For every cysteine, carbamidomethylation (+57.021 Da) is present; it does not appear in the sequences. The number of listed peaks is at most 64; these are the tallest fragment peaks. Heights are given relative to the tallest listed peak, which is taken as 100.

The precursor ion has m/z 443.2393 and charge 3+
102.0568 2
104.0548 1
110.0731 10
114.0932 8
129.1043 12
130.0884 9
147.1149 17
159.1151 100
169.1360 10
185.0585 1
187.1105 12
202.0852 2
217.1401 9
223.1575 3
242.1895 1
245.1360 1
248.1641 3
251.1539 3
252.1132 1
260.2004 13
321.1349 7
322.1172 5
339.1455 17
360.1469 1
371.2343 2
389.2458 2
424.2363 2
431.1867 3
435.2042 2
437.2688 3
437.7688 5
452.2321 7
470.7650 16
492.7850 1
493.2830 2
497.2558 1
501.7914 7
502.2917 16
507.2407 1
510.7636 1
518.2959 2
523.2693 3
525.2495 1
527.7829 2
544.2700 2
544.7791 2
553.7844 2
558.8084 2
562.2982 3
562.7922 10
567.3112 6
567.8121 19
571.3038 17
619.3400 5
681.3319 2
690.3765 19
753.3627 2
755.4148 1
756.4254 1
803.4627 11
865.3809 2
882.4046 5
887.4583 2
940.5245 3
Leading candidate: SVSNHIATEEIK, probability 0.99
Modified residues: none
Formula: C56H94N16O21
Precursor error: +13.6 ppm
Intensity explained: 71%
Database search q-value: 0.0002
Precursor neutral mass: 1326.696 Da
Stretches of unproven order: S1-V2, T8-E9
Peak identities:
102.0568 2 Imm-E
104.0548 1 unassigned
110.0731 10 Imm-H
114.0932 8 unassigned
129.1043 12 y1-H2O
130.0884 9 y1-NH3
147.1149 17 y1
159.1151 100 a2
169.1360 10 unassigned
185.0585 1 unassigned
187.1105 12 b2
202.0852 2 int(SN)
217.1401 9 unassigned
223.1575 3 int(HI-CO)
242.1895 1 y2-H2O
245.1360 1 unassigned
248.1641 3 unassigned
251.1539 3 int(HI)
252.1132 1 int(NH)
260.2004 13 y2
321.1349 7 int(SNH-H2O)
322.1172 5 unassigned
339.1455 17 int(SNH)
360.1469 1 int(TEE)
371.2343 2 y3-H2O
389.2458 2 y3
424.2363 2 unassigned
431.1867 3 int(ATEE)
435.2042 2 unassigned
437.2688 3 unassigned
437.7688 5 unassigned
452.2321 7 int(SNHI)
470.7650 16 y8²⁺
492.7850 1 unassigned
493.2830 2 unassigned
497.2558 1 a5
501.7914 7 unassigned
502.2917 16 unassigned
507.2407 1 b5-H2O
510.7636 1 unassigned
518.2959 2 unassigned
523.2693 3 unassigned
525.2495 1 b5
527.7829 2 y9²⁺
544.2700 2 unassigned
544.7791 2 unassigned
553.7844 2 unassigned
558.8084 2 unassigned
562.2982 3 y10-H2O²⁺
562.7922 10 y10-NH3²⁺
567.3112 6 unassigned
567.8121 19 unassigned
571.3038 17 y10²⁺
619.3400 5 y5
681.3319 2 unassigned
690.3765 19 y6
753.3627 2 unassigned
755.4148 1 unassigned
756.4254 1 unassigned
803.4627 11 y7
865.3809 2 unassigned
882.4046 5 unassigned
887.4583 2 unassigned
940.5245 3 y8

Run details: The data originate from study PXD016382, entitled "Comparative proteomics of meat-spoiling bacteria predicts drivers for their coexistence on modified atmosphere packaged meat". Sample details: material: bacterial cells; medium: meat simulation medium; time: exponential growth phase. Peptides were generated by digestion with trypsin. For these measurements the instrument was Q Exactive HF-X and fragmentation was done by HCD.